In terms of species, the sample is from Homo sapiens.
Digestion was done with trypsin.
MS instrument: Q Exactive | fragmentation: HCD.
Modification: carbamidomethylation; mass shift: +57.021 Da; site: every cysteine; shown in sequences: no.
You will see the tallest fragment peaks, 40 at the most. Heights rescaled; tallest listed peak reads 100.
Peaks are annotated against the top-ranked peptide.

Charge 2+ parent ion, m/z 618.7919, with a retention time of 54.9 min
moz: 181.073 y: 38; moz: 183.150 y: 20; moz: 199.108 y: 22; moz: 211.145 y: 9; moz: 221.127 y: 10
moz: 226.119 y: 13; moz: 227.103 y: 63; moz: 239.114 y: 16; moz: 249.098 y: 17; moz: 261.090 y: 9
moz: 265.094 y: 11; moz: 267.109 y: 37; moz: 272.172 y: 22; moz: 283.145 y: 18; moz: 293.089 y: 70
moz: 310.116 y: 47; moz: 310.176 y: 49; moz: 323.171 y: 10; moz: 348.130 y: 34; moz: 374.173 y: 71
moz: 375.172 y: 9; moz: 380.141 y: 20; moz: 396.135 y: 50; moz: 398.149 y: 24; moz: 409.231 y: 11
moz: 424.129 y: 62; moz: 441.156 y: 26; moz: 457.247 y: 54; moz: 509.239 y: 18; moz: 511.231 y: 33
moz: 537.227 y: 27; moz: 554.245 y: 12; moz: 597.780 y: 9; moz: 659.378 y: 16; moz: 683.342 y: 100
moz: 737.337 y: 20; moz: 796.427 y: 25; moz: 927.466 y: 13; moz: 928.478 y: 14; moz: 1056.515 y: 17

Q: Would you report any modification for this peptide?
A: Yes, this peptide has carbamylation on the N-terminus.

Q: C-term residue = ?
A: K (lysine).

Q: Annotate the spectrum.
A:
310.176  y2 +YK
457.247  y3 +F
683.342  y5 +PE
796.427  y6 +L
927.466  y7 +M
1056.515  y8 +E
181.073  b1 +[+43.0058]-H
310.116  b2 +E
441.156  b3 +M
554.245  b4 +L
374.173  internal EML
928.478  y7 isotope

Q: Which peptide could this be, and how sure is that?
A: [+43.0058]-HEMLPEFYK
Reliability: 90%

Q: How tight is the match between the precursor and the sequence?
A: The calculated m/z is 618.7895, so the error is +3.8 ppm.

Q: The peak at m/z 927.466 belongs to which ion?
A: Identity of m/z 927.466: y7 - the last 7 residues (MLPEFYK), charge 1+.

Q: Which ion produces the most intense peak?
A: mz=683.342; ion=y5; description=the last 5 residues (PEFYK), charge 1+

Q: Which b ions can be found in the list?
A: b1, b2, b3 and b4.